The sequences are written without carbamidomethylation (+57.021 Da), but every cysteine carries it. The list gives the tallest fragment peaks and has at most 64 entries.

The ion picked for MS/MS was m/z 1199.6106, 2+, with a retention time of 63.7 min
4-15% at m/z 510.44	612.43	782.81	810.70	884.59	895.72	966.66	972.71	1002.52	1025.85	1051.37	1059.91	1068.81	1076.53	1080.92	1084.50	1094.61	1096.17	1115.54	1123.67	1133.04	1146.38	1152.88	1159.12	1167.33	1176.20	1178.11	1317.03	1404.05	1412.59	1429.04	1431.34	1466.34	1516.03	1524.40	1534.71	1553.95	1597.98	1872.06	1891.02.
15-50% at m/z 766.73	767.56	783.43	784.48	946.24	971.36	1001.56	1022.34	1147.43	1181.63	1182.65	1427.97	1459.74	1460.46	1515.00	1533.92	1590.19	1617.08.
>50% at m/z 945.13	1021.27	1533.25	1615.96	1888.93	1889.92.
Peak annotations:
y6: 783.43
y7 +T: 884.59
y8 +S: 971.36
y9 +L: 1084.50
y16: 1888.93
y16++: 945.13
y17++ +I: 1001.56
b5: 510.44
b13: 1427.97
b14 +S: 1515.00
b15 +T: 1615.96
b15-H2O: 1597.98
y6 isotope: 784.48
b13 isotope: 1429.04
b14 isotope: 1516.03
b15 isotope: 1617.08
y16 isotope: 1889.92
Likeliest peptide: VLAIIPSN(deam)GERYLSTPLYQ(deam)FD
Conf.: very likely, 90%
Molecular formula: C111H168N24O35; Share of listed intensity explained: 43%; Backbone bonds with an ion: 6 of 20; Organism: Bacillus subtilis; Neutral mass: 2397.207 Da; Order not shown by the fragments: V1-I4, P6-Y12, P16-D21

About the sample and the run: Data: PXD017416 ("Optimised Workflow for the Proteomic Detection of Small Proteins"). organism=Bacillus subtilis subsp. subtilis str. 168. The sample: strain: 168 trp+; material: cells (intracellular proteins); extract: Lys-C digest; method: LTQ Orbitrap Elite, CID. Fragmentation was done with CID. The fragment scans are low resolution (about ±0.5 m/z).